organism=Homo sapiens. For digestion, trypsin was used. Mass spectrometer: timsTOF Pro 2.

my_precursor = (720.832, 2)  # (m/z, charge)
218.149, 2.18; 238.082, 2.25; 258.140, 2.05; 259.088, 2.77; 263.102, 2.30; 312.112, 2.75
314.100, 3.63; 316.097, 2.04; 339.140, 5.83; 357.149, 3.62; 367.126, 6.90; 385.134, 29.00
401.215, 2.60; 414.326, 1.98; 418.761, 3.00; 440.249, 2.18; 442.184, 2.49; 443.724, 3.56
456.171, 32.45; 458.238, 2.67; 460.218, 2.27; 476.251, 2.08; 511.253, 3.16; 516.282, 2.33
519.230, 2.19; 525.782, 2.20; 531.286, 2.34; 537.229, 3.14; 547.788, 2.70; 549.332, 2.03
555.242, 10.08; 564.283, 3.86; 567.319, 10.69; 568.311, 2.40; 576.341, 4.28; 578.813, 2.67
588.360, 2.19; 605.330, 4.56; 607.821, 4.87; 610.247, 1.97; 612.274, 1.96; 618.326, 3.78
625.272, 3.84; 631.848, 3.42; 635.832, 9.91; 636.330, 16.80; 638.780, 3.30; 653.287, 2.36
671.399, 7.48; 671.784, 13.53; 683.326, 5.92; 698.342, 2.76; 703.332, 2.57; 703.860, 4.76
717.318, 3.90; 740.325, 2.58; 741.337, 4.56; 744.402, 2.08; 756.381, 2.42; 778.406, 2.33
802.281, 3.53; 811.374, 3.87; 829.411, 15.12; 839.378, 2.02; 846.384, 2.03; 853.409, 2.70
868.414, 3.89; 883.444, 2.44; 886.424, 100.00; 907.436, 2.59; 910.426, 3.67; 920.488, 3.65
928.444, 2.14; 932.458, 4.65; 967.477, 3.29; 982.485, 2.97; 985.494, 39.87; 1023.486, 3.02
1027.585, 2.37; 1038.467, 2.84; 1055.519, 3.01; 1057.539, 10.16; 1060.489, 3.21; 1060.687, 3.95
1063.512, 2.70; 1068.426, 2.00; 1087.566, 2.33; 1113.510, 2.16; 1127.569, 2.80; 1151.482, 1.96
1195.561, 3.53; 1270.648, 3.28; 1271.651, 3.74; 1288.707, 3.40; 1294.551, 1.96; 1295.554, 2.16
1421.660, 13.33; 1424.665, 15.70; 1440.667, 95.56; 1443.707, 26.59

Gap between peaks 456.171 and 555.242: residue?
The residue matching the gap of 99.071 is valine (V), residue mass 99.068.

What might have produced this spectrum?
[Gln->pyro-Glu]-QDSAAVGFDYKEK, probability 99%

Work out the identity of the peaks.
y2-H2O+	258.140
b3+	314.100
b4-H2O+	367.126
b4+	385.134
y7++	443.724
b5+	456.171
b6-H2O+	537.229
b6+	555.242
y10++	564.283
y4+	567.319
b7+	612.274
b12-H2O++	638.780
y6+	829.411
y7-H2O+	868.414
y7+	886.424
y8-H2O+	967.477
y8+	985.494
y10+	1127.569
b12+	1294.551
b12+ isotope	1295.554
parent+	1440.667

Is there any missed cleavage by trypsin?
Missed sites: 1, after K11.

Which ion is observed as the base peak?
m/z 886.424 is y7+: the last 7 residues (GFDYKEK), charge 1+.